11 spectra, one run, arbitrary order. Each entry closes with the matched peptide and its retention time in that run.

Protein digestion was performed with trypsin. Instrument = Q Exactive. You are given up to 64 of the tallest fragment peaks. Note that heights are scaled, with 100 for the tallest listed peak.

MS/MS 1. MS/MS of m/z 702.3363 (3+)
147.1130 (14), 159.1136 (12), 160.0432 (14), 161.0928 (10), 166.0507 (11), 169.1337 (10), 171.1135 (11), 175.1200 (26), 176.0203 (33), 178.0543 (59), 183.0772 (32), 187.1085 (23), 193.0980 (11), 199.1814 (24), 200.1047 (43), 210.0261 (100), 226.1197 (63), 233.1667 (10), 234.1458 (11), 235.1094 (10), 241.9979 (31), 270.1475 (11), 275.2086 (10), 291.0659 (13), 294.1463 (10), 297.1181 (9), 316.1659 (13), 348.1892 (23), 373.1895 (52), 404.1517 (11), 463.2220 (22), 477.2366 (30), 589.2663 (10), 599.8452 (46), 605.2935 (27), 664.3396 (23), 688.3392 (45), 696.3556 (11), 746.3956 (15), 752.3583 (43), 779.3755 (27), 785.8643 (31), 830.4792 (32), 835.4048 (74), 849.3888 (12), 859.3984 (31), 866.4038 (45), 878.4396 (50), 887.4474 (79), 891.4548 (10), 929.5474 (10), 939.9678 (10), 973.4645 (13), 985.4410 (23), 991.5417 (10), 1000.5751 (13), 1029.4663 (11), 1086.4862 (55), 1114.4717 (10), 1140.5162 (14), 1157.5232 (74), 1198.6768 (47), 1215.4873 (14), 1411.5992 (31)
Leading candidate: VSFEPQFIAGYNFQENSK, 0.99
Ion assignments: 1157.5232 (y10) | 835.4048 (b7) | 1086.4862 (y9) | 373.1895 (int PQF) | 688.3392 (b6) | 866.4038 (y7) | 752.3583 (y6) | 477.2366 (y4) | 605.2935 (y5) | 348.1892 (y3) | 187.1085 (b2) | 463.2220 (b4) | 147.1130 (y1) | 1140.5162 (y10-NH3) | 316.1659 (b3-H2O) | 849.3888 (y7-NH3) | 159.1136 (a2) | 1029.4663 (y8) | 234.1458 (y2) | 294.1463 (y5-H2O²⁺)
RT: 112.4 min

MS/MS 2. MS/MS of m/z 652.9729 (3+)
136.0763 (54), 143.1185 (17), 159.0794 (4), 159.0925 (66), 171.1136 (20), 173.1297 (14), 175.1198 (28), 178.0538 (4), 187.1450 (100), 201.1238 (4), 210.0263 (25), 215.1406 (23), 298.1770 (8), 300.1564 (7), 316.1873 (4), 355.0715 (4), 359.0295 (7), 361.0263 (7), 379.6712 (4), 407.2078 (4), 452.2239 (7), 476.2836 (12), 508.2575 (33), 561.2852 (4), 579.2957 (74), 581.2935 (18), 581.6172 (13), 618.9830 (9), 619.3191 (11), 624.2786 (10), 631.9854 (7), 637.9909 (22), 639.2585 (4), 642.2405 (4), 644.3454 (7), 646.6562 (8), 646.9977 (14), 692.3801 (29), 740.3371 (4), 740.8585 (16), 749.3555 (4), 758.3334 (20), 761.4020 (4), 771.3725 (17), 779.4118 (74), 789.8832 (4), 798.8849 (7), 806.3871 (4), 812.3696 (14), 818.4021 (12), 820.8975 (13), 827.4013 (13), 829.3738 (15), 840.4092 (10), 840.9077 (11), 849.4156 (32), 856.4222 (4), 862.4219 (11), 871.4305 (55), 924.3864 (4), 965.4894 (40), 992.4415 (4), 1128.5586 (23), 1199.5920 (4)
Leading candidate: VAEASDNAAYWSIATTMR, 0.99
Ion assignments: 579.2957 (y5) | 779.4118 (y7) | 159.0925 (imm(W)) | 136.0763 (imm(Y)) | 965.4894 (y8) | 508.2575 (y4) | 692.3801 (y6) | 175.1198 (y1) | 1128.5586 (y9) | 758.3334 (b8) | 171.1136 (b2) | 143.1185 (a2) | 829.3738 (b9) | 173.1297 (int SI-CO) | 300.1564 (b3) | 992.4415 (b10) | 407.2078 (y3) | 201.1238 (int SI) | 1199.5920 (y10) | 561.2852 (y5-H2O) | 761.4020 (y7-H2O)
RT: 104.6 min

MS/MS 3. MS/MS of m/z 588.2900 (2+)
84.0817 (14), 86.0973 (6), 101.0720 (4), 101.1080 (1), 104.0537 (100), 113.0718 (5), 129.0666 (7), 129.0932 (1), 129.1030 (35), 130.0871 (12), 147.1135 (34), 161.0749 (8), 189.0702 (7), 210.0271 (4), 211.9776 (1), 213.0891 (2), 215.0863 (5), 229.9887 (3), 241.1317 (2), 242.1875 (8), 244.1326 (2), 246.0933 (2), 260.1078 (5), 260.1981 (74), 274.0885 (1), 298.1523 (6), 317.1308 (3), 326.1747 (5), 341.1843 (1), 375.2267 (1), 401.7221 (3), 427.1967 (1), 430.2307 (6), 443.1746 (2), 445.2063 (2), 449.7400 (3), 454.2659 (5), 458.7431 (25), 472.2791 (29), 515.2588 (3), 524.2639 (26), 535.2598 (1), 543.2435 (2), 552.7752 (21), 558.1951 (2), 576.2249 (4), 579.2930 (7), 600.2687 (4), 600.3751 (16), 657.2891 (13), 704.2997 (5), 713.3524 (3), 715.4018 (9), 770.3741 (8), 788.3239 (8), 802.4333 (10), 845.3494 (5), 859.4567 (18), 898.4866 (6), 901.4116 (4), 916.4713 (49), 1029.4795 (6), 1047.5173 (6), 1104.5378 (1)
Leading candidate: AGMGGSDKPDLK, 0.99
Ion assignments: 104.0537 (imm(M)) | 260.1981 (y2) | 916.4713 (y9) | 129.1030 (y1-H2O) | 147.1135 (y1) | 472.2791 (y4) | 524.2639 (y10²⁺) | 458.7431 (y9²⁺) | 552.7752 (y11²⁺) | 859.4567 (y8) | 600.3751 (y5) | 84.0817 (imm(K-NH3)) | 130.0871 (y1-NH3) | 802.4333 (y7) | 715.4018 (y6) | 242.1875 (y2-H2O) | 161.0749 (int GM-CO) | 129.0666 (b2) | 189.0702 (int GM) | 579.2930 (p-H2O²⁺) | 430.2307 (y8²⁺) | 1029.4795 (b11) | 1047.5173 (y10) | 86.0973 (imm(L/I)) | 260.1078 (b3) | 454.2659 (y4-H2O) | 704.2997 (b8) | 326.1747 (int PDL) | 101.0720 (a2) | 449.7400 (y9-H2O²⁺) | 317.1308 (b4) | 515.2588 (y10-H2O²⁺) | 401.7221 (y7²⁺) | 558.1951 (b7-H2O) | 244.1326 (int DK) | 443.1746 (b6-H2O) | 246.0933 (int GMG) | 213.0891 (int PD) | 1104.5378 (y11) | 341.1843 (int DKP) | 375.2267 (y3) | 101.1080 (imm(K))
RT: 35.6 min

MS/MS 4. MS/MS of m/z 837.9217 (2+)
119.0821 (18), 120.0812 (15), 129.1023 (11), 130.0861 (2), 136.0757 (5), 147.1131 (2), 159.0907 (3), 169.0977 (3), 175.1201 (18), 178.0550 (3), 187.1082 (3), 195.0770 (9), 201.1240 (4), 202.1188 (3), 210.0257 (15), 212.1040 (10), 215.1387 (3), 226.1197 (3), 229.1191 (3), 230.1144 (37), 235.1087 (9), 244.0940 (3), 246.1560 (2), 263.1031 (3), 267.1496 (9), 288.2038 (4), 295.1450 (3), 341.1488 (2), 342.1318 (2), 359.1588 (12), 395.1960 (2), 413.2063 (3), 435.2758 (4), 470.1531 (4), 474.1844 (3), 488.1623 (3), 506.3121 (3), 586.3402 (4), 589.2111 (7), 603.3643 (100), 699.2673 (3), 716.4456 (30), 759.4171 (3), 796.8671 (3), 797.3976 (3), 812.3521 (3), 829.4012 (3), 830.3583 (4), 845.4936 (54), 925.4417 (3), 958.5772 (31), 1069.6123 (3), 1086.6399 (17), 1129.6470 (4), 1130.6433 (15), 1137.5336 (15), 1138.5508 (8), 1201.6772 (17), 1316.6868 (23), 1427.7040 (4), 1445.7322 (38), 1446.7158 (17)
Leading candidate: TQEDDQLEIPAFLR, 0.99
Ion assignments: 603.3643 (y5) | 845.4936 (y7) | 1445.7322 (y12) | 230.1144 (b2) | 958.5772 (y8) | 716.4456 (y6) | 1316.6868 (y11) | 175.1201 (y1) | 1086.6399 (y9) | 1201.6772 (y10) | 120.0812 (imm(F)) | 359.1588 (b3) | 212.1040 (b2-H2O) | 589.2111 (b5) | 288.2038 (y2) | 830.3583 (b7) | 586.3402 (y5-NH3) | 435.2758 (y3) | 488.1623 (int QEDD) | 1069.6123 (y9-NH3) | 474.1844 (b4) | 812.3521 (b7-H2O) | 506.3121 (y4) | 829.4012 (p-NH3²⁺) | 169.0977 (int PA) | 202.1188 (a2) | 699.2673 (b6-H2O) | 244.0940 (int DQ) | 342.1318 (b3-NH3) | 341.1488 (b3-H2O)
RT: 116.8 min

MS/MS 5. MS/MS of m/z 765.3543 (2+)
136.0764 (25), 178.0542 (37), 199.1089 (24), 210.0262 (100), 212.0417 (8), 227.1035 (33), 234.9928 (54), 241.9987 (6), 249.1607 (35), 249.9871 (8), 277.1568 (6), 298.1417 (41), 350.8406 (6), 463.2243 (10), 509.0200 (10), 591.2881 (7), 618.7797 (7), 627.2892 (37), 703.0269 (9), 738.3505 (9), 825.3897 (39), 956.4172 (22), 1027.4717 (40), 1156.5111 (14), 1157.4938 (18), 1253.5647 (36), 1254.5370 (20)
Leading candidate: LYPEAMSFQSSNR, 0.99
Ion assignments: 298.1417 (int PEA) | 1027.4717 (y9) | 825.3897 (y7) | 627.2892 (y11²⁺) | 1253.5647 (y11) | 249.1607 (a2) | 227.1035 (int PE) | 136.0764 (imm(Y)) | 199.1089 (int PE-CO) | 956.4172 (y8) | 1156.5111 (y10) | 463.2243 (y4) | 738.3505 (y6) | 618.7797 (y11-NH3²⁺) | 591.2881 (y5) | 277.1568 (b2)
RT: 77.4 min

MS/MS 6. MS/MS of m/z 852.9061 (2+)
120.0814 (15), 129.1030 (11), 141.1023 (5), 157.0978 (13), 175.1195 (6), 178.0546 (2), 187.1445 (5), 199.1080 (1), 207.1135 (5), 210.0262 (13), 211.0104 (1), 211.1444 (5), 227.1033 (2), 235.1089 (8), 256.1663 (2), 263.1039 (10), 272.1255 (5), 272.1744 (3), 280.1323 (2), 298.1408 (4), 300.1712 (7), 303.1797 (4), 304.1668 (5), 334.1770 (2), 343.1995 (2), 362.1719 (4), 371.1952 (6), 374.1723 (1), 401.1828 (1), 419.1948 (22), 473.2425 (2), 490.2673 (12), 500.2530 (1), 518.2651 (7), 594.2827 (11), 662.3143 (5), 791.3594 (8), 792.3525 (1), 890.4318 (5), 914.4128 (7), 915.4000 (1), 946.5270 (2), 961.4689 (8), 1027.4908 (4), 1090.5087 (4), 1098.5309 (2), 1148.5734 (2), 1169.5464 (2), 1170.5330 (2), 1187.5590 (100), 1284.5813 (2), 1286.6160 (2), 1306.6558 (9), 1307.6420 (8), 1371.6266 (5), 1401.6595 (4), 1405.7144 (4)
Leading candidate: GVFDVPEAVETEEQR, 0.99
Ion assignments: 1187.5590 (y10) | 419.1948 (b4) | 120.0814 (imm(F)) | 157.0978 (b2) | 490.2673 (a5) | 129.1030 (a2) | 594.2827 (y10²⁺) | 263.1039 (int FD) | 961.4689 (y8) | 235.1089 (int FD-CO) | 791.3594 (y6) | 518.2651 (b5) | 175.1195 (y1) | 662.3143 (y5) | 304.1668 (b3) | 890.4318 (y7) | 1401.6595 (y12) | 303.1797 (y2) | 298.1408 (int PEA) | 1090.5087 (y9) | 362.1719 (int VFD) | 1286.6160 (y11) | 1170.5330 (y10-NH3) | 227.1033 (int PE) | 1169.5464 (y10-H2O) | 280.1323 (int PEA-H2O) | 500.2530 (b5-H2O) | 199.1080 (int PE-CO) | 401.1828 (b4-H2O)
RT: 103.7 min

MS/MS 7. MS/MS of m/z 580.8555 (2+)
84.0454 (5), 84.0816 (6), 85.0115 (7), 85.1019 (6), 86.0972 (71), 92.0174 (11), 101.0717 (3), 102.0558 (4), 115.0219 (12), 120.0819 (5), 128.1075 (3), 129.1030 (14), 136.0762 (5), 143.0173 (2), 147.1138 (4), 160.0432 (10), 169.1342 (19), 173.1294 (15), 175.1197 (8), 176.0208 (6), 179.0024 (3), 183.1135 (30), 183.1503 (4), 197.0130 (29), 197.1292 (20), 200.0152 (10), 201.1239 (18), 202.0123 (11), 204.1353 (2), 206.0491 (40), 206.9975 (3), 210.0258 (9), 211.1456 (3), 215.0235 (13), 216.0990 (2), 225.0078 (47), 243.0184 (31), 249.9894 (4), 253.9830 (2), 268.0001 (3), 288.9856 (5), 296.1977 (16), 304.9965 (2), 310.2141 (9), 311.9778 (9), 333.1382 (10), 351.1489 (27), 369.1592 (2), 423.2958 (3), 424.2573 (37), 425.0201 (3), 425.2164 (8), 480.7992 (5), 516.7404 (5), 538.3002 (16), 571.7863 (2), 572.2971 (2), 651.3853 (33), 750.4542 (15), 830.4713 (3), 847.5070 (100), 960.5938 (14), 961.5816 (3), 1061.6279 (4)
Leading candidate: VTLPVILSYR, 0.99
Ion assignments: 847.5070 (y7) | 86.0972 (imm(L/I)) | 424.2573 (y7²⁺) | 651.3853 (y5) | 183.1135 (b2-H2O) | 197.1292 (int PV) | 169.1342 (int PV-CO) | 201.1239 (b2) | 296.1977 (b3-H2O) | 538.3002 (y4) | 750.4542 (y6) | 173.1294 (a2) | 960.5938 (y8) | 310.2141 (int LPV) | 175.1197 (y1) | 425.2164 (y3) | 136.0762 (imm(Y)) | 480.7992 (y8²⁺) | 183.1503 (int LP-CO) | 211.1456 (int LP) | 423.2958 (int LPVI)
RT: 101.8 min

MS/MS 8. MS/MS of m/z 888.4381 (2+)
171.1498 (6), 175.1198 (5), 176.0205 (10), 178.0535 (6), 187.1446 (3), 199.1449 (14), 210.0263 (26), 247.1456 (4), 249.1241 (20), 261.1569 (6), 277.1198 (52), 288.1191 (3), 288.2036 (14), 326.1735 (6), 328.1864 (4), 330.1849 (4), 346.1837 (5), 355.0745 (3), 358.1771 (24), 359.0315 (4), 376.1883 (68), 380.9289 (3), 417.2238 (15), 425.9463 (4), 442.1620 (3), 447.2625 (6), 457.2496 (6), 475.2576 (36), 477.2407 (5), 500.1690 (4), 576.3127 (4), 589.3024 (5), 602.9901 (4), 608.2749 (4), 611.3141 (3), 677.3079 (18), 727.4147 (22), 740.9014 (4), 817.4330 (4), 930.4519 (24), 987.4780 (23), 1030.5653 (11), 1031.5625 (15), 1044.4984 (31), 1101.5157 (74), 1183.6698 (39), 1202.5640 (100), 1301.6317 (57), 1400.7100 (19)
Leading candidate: EFVVVTGGGPGVMEAGNR, 0.99
Ion assignments: 1202.5640 (y13) | 1101.5157 (y12) | 376.1883 (b3) | 1301.6317 (y14) | 277.1198 (b2) | 475.2576 (b4) | 1044.4984 (y11) | 930.4519 (y9) | 358.1771 (b3-H2O) | 987.4780 (y10) | 249.1241 (a2) | 1400.7100 (y15) | 677.3079 (y6) | 417.2238 (y4) | 199.1449 (int VV) | 457.2496 (b4-H2O) | 447.2625 (a4) | 171.1498 (int VV-CO) | 175.1198 (y1) | 346.1837 (y3) | 247.1456 (int FV)
RT: 90.9 min

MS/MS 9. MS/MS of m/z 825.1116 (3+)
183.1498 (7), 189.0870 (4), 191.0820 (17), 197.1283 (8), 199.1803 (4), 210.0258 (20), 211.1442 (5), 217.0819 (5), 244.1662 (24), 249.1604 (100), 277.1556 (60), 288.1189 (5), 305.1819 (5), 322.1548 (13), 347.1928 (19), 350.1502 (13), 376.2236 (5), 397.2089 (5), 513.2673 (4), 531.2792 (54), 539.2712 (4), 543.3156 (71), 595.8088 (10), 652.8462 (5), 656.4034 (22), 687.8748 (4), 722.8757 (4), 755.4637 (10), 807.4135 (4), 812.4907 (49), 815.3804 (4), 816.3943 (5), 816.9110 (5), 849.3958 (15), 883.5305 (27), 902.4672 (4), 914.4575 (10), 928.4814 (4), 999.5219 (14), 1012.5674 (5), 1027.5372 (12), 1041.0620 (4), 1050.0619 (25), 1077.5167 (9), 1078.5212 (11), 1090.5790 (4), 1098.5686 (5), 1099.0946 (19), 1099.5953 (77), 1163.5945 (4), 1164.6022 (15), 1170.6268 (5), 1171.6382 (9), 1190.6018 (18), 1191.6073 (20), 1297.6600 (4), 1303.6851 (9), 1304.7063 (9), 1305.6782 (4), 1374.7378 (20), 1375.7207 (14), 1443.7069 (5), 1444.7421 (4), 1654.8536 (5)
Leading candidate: YIVTDDDRVILASEAGVLPVAEK, 0.99
Ion assignments: 249.1604 (a2) | 1099.5953 (y11) | 543.3156 (y5) | 277.1556 (b2) | 812.4907 (y8) | 883.5305 (y9) | 656.4034 (y6) | 1191.6073 (b10 isotope) | 1374.7378 (b12) | 1099.0946 (y21²⁺) | 347.1928 (y3) | 1190.6018 (b10) | 1078.5212 (b9 isotope) | 595.8088 (b10²⁺) | 755.4637 (y7) | 1077.5167 (b9) | 1303.6851 (b11) | 197.1283 (int PV) | 183.1498 (int LP-CO) | 211.1442 (int LP) | 376.2236 (b3) | 217.0819 (int TD) | 288.1189 (int ASE) | 1170.6268 (y12) | 397.2089 (int PVAE) | 1012.5674 (y10) | 687.8748 (b12²⁺) | 539.2712 (b9²⁺) | 1444.7421 (b13-NH3) | 1041.0620 (y20-NH3²⁺) | 1090.5790 (b21-H2O²⁺) | 189.0870 (int TD-CO) | 722.8757 (b13-NH3²⁺)
RT: 114.6 min

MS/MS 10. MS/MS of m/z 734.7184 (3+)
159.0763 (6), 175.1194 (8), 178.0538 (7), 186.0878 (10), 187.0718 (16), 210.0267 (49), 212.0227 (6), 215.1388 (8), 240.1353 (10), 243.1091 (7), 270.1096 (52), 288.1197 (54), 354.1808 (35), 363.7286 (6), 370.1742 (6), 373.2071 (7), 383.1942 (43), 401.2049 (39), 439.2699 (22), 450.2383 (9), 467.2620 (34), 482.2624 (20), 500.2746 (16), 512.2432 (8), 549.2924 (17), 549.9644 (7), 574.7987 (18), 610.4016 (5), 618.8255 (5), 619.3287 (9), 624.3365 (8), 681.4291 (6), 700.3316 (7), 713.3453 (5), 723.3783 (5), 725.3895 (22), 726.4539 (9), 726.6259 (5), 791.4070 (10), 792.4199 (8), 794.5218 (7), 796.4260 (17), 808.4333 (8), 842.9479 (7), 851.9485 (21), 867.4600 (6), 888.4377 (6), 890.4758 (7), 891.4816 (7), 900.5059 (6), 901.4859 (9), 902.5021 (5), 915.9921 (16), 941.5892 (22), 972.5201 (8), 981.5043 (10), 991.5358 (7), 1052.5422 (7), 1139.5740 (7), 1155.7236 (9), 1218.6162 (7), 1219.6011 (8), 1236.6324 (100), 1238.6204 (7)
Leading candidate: DATIVPAANLPSANAATAAYTAK, 0.99
Ion assignments: 1236.6324 (y13) | 288.1197 (b3) | 270.1096 (b3-H2O) | 383.1942 (b4-H2O) | 401.2049 (b4) | 354.1808 (int PAAN) | 467.2620 (int PAANL) | 725.3895 (y7) | 851.9485 (y18²⁺) | 482.2624 (y4) | 796.4260 (y8) | 500.2746 (b5) | 187.0718 (b2) | 981.5043 (y10) | 240.1353 (int PAA) | 186.0878 (int AN) | 901.4859 (y19²⁺) | 215.1388 (int TI) | 624.3365 (y6) | 1219.6011 (y13-NH3) | 1218.6162 (y13-H2O) | 373.2071 (a4) | 842.9479 (y18-H2O²⁺) | 1139.5740 (y12) | 1052.5422 (y11) | 159.0763 (a2) | 370.1742 (int PSAN) | 867.4600 (y9) | 723.3783 (y15-H2O²⁺) | 618.8255 (y13²⁺)
RT: 99.3 min

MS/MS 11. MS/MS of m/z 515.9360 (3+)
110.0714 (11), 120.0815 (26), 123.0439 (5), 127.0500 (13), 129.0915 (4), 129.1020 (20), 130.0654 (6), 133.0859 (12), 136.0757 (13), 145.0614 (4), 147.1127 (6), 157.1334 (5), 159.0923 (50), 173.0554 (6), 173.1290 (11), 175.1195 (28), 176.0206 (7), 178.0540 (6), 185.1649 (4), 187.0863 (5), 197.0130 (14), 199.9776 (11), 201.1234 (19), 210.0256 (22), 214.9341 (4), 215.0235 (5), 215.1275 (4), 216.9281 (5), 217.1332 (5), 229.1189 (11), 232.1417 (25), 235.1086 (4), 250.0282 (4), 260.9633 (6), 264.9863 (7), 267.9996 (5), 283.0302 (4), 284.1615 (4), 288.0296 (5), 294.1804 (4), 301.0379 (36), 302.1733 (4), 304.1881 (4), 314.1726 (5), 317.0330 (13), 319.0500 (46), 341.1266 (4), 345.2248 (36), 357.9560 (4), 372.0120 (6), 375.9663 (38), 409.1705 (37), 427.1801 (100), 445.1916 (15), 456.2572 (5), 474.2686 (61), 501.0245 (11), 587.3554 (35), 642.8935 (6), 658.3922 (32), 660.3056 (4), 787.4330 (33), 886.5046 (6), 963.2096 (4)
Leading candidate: GDWTSLVEALELGR, 0.99
Ion assignments: 474.2686 (y4) | 159.0923 (imm(W)) | 345.2248 (y3) | 587.3554 (y5) | 787.4330 (y7) | 658.3922 (y6) | 175.1195 (y1) | 232.1417 (y2) | 886.5046 (y8) | 173.0554 (b2) | 456.2572 (y4-H2O) | 314.1726 (int EAL) | 302.1733 (int TSL) | 294.1804 (y5²⁺) | 284.1615 (int TSL-H2O) | 660.3056 (b6) | 145.0614 (a2) | 341.1266 (b3-H2O)
RT: 126.8 min